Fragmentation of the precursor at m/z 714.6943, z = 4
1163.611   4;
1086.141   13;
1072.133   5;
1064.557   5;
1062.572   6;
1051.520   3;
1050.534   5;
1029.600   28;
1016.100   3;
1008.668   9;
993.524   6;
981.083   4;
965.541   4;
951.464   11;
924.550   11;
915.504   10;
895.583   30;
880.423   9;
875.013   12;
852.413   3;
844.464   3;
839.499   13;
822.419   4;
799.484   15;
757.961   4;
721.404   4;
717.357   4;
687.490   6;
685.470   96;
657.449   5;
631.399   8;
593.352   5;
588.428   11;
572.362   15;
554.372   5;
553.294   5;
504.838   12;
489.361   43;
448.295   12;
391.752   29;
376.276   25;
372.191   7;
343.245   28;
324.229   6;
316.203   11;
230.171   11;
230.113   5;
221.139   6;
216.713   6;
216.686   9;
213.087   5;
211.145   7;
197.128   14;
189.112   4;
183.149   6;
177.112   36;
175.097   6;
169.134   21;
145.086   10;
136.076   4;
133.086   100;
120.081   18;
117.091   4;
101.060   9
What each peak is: y1 +K[TMT6plex] = 376.28; y2 +L = 489.36; y3 +V = 588.43; y4 2+ +P = 343.25; y9 2+ = 757.96; y10 2+ +Y = 839.50; y11 2+ +A = 875.01; y12 2+ +V = 924.55; y13 2+ +L = 981.08; b4 = 572.36; b7 +LPL = 895.58; b8 +L = 1008.67; b15 2+ = 1029.60; b16 2+ +I = 1086.14; internal PV-CO = 169.13; internal LP-CO = 183.15; internal PV = 197.13; internal LP = 211.15; internal LPL = 324.23; imm(Y) = 136.08; whole tag = 230.17
Peptide call: [TMT6plex]-TLAGLPLLVAYK[TMT6plex]DDEIPVLK[TMT6plex] (99%)
Molecular formula: C126[13C]12H230N25[15N]3O35
Monoisotopic mass: 2854.7392 Da
Precursor mass error: +3.1 ppm
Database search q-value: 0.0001
Residues the ladder does not order: T1-G4, L5-L7, K12-E15
Probable second peptide in the scan: [TMT6plex]-YSIQNAQAAFC[Carbamidomethyl]FSETIPAPTGK[TMT6plex] (4+, m/z 715.63): b3 = 593.35; y4 = 631.40; b4 = 721.40; y6 = 799.48

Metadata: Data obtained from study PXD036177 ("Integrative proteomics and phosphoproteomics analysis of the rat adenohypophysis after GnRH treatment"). The sample analysed here came from Rattus norvegicus. Enzyme used for proteolysis: trypsin. Fragmentation by HCD; spectra measured on Q Exactive HF.